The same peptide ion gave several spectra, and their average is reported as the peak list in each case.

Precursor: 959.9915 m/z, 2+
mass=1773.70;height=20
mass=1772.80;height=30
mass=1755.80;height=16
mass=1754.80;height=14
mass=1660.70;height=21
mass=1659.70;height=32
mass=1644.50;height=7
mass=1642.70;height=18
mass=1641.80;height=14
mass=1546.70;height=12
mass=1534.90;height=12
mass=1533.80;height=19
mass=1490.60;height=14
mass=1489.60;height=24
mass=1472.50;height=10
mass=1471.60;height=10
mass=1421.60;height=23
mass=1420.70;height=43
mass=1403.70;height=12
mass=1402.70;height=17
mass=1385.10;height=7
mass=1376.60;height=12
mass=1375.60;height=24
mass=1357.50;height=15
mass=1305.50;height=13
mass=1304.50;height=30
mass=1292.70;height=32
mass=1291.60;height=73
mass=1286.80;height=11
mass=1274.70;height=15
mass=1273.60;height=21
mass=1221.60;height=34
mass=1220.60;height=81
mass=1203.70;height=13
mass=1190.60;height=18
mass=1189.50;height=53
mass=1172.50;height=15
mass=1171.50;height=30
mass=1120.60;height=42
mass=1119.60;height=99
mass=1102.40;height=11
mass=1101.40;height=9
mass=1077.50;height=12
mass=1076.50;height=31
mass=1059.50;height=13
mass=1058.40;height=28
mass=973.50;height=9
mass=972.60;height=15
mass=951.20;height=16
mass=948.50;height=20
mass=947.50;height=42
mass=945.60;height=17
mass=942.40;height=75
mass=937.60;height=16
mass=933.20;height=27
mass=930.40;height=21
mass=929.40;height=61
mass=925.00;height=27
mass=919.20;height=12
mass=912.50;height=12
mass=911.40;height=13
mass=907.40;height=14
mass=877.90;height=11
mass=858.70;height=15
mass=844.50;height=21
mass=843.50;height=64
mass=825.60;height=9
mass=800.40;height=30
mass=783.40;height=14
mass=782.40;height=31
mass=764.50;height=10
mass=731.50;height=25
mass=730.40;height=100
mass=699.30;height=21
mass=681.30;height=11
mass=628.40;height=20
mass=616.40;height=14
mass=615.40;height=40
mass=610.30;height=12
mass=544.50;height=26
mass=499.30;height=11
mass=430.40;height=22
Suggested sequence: GQAELEATFELDANGILK (0.99)
Mods: none; Cleavages seen: 14 of 17; Protein's organism: Schizosaccharomyces pombe; Stretches of unproven order: G1-E4
Peak identities:
mz,ion
430.40,y4
615.40,y6 +AN
730.40,y7 +D
843.50,y8 +L
972.60,y9 +E
1119.60,y10 +F
1220.60,y11 +T
1291.60,y12 +A
1420.70,y13 +E
1533.80,y14 +L
499.30,b5
628.40,b6 +E
699.30,b7 +A
800.40,b8 +T
947.50,b9 +F
1076.50,b10 +E
1189.50,b11 +L
1304.50,b12 +D
1375.60,b13 +A
1489.60,b14 +N
1546.70,b15 +G
1659.70,b16 +I
1772.80,b17 +L
1402.70,y13-H2O
610.30,b6-H2O
681.30,b7-H2O
782.40,b8-H2O
929.40,b9-H2O
1058.40,b10-H2O
1171.50,b11-H2O
1471.60,b14-H2O
1641.80,b16-H2O
1642.70,b16-NH3
1754.80,b17-H2O
951.20,p-H2O++
616.40,y6 isotope
731.50,y7 isotope
844.50,y8 isotope
948.50,b9 isotope
973.50,y9 isotope
1077.50,b10 isotope
1120.60,y10 isotope
1190.60,b11 isotope
1221.60,y11 isotope
1292.70,y12 isotope
1305.50,b12 isotope
1376.60,b13 isotope
1421.60,y13 isotope
1472.50,b14-H2O isotope
1490.60,b14 isotope
1534.90,y14 isotope
1660.70,b16 isotope
1773.70,b17 isotope

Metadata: Material from Schizosaccharomyces pombe was analysed. Fragmentation: CID. MS2 resolution: low (0.5 m/z tolerance).